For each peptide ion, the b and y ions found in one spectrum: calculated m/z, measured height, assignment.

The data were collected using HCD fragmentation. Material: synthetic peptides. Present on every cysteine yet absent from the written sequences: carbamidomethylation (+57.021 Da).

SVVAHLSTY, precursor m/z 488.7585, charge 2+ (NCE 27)
(182.0812 53) y1
(187.1077 52) b2
(283.1288 17) y2
(286.1761 5) b3
(395.7083 3) y7++
(494.2722 7) b5
(607.3562 16) b6
(620.3038 13) y5
(691.3409 20) y6
(694.3882 15) b7
(790.4094 100) y7
(795.4359 11) b8
(889.4778 1) y8

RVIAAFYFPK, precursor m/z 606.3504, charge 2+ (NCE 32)
(147.1128 12) y1
(244.1656 100) y2
(256.1712 1) b5++
(256.1768 1) b2
(329.7054 1) b6++
(369.2609 1) b3
(391.2340 13) y3
(411.2371 1) b7++
(440.2980 1) b4
(484.7713 1) b8++
(511.3351 7) b5
(554.2973 1) y4
(658.4035 31) b6
(701.3657 1) y5
(772.4028 1) y6
(821.4669 50) b7
(843.4399 1) y7
(956.5240 1) y8
(968.5353 67) b8
(1055.5924 1) y9

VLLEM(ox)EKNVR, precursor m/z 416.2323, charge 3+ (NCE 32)
(175.1190 59) y1
(213.1598 29) b2
(258.6663 5) y4++
(274.1874 12) y2
(323.1876 3) y5++
(388.2303 41) y3
(396.7053 57) y6++
(430.2333 5) b7++
(461.2266 54) y7++
(516.3253 50) y4
(517.7686 100) y8++
(574.3106 34) y9++
(645.3679 72) y5
(792.4033 29) y6
(859.4594 3) b7
(921.4459 18) y7

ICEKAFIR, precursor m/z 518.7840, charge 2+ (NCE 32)
(175.1190 10) y1
(274.1220 15) b2
(288.2030 3) y2
(317.7054 2) y5++
(382.2267 2) y6++
(403.1646 3) b3
(431.7282 1) b7++
(435.2714 9) y3
(462.2420 100) y7++
(506.3085 26) y4
(531.2595 1) b4
(602.2966 2) b5
(634.4035 26) y5
(749.3651 2) b6
(763.4461 48) y6
(862.4492 1) b7
(923.4767 21) y7

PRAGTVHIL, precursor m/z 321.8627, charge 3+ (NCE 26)
(127.5842 2) b2++
(132.1019 14) y1
(163.1028 2) b3++
(191.6135 2) b4++
(242.1373 1) b5++
(245.1860 8) y2
(254.1611 10) b2
(325.1983 1) b3
(360.2010 45) b7++
(382.2197 5) b4
(416.7430 1) b8++
(433.7640 3) y8++
(481.3133 4) y4
(483.2674 14) b5
(582.3358 100) b6
(639.3824 1) y6
(719.3947 9) b7

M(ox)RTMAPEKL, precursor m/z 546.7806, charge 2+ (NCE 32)
(132.1019 3) y1
(260.1969 43) y2
(304.1382 6) b5++
(304.1438 6) b2
(352.6646 5) b6++
(481.2333 2) b8++
(486.2922 13) y4
(536.2319 14) b4
(557.3293 2) y5
(607.2690 100) b5
(704.3218 2) b6
(833.3644 94) b7
(961.4594 3) b8

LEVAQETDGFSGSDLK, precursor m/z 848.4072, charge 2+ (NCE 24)
(147.1128 19) y1
(243.1339 100) b2
(260.1969 13) y2
(342.2024 47) b3
(375.2238 6) y3
(413.2395 26) b4
(462.2558 3) y4
(519.2773 13) y5
(541.2980 15) b5
(606.3093 32) y6
(642.2911 6) y12++
(670.3406 15) b6
(677.8097 7) y13++
(727.3439 23) y14++
(753.3777 7) y7
(771.3883 3) b7
(791.8652 3) y15++
(810.3992 23) y8
(886.4153 5) b8
(925.4261 22) y9
(1026.4739 45) y10
(1155.5165 50) y11
(1283.5750 31) y12
(1354.6121 39) y13
(1436.6176 4) b14
(1453.6805 12) y14

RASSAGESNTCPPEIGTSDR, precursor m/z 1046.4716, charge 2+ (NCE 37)
(175.1190 100) y1
(535.2471 21) y5
(648.3311 34) y6
(659.3107 24) b7
(874.4265 13) y8
(971.4792 55) y9
(1121.4640 38) b11
(1131.5099 21) y10
(1433.6326 18) y13
(1444.6122 16) b14
(1917.8243 15) b19

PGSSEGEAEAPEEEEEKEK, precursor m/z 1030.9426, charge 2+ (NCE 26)
(242.1135 9) b3
(404.2504 24) y3
(458.1881 47) b5
(533.2930 12) y4
(644.2522 52) b7
(715.2893 40) b8
(791.3781 9) y6
(844.3319 85) b9
(910.3894 17) y16++
(915.3690 100) b10
(920.4207 13) y7
(953.9055 28) y17++
(957.8898 67) b18++
(982.4162 21) y18++
(1146.5161 100) y9
(1217.5532 82) y10
(1346.5958 24) y11
(1417.6329 33) y12
(1603.6970 12) y14

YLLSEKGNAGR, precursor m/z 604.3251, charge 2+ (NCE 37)
(175.1190 20) y1
(232.1404 2) y2
(277.1547 61) b2
(301.6721 9) y6++
(303.1775 4) y3
(409.7094 24) y8++
(417.2205 5) y4
(466.2514 27) y9++
(474.2419 55) y5
(477.2708 2) b4
(522.7935 14) y10++
(602.3369 48) y6
(731.3795 30) y7
(818.4115 100) y8
(931.4955 83) y9
(1044.5796 6) y10

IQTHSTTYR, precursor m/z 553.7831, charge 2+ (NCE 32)
(175.1190 27) y1
(242.1499 36) b2
(382.6879 43) y6++
(433.2118 51) y7++
(497.2411 20) y8++
(627.3097 87) y5
(764.3686 75) y6
(865.4163 100) y7